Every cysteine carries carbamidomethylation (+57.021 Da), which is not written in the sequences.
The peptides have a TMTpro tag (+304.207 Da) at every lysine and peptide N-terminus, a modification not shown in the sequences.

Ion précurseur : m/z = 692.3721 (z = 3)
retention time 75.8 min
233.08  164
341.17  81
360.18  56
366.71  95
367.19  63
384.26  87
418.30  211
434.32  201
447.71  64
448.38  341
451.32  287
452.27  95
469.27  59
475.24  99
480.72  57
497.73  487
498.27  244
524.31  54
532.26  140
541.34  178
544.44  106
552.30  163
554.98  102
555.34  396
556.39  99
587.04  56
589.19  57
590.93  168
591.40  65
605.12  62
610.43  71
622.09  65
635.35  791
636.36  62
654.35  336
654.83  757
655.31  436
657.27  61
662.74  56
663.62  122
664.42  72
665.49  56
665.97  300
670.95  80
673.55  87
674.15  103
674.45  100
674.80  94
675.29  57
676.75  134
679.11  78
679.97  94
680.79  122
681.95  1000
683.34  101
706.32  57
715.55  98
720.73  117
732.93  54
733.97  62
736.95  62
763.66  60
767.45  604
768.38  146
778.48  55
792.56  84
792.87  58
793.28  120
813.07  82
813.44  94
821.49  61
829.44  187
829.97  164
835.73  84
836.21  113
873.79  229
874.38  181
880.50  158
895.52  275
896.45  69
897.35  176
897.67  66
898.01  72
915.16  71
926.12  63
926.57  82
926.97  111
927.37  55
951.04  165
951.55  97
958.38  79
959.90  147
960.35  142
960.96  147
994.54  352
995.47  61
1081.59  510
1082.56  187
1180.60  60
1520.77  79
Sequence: AVCPYVSNILVHGADR - firm
PTMs: only the fixed ones
Monoisotopic mass: 2074.0954 Da
Matched intensity: 42%
From protein: Long-chain-fatty-acid--CoA ligase (KY5_2677c, A0A291Q882)
Protein positions: 510-525
Neutral mass: 2074.094 Da
Order not shown by the fragments: A1-V2, P4-Y5, G13-D15
Interpreted peaks: 384.26 is y7 2+, 418.30 is y4, 448.38 is b5 2+, 475.24 is b2, 497.73 is y9 2+, 541.34 is y10 2+, 555.34 is y5, 556.39 is y5 isotope, 590.93 is y11 2+, 635.35 is b3, 654.35 is y6, 654.83 is b9 2+, 767.45 is y7, 768.38 is y7 isotope, 829.44 is b12 2+, 880.50 is y8, 895.52 is b5, 896.45 is b5 isotope, 951.04 is b15 2+, 994.54 is y9 or b6, 1081.59 is y10 or b7, 1180.60 is y11, 1520.77 is b11

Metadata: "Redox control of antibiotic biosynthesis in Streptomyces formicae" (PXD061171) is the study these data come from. Organism: Streptomyces formicae. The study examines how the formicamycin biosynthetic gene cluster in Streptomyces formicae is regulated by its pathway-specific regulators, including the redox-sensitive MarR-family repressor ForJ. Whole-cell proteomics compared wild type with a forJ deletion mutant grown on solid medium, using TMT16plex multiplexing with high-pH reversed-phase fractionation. Sample conditions: material: whole-cell biomass; medium: SFM agar; time: 5 days growth. The peptides result from digestion with trypsin. The peptide ions were fragmented by CID; the mass spectrometer was Orbitrap Eclipse. MS2 resolution: low (0.5 m/z tolerance).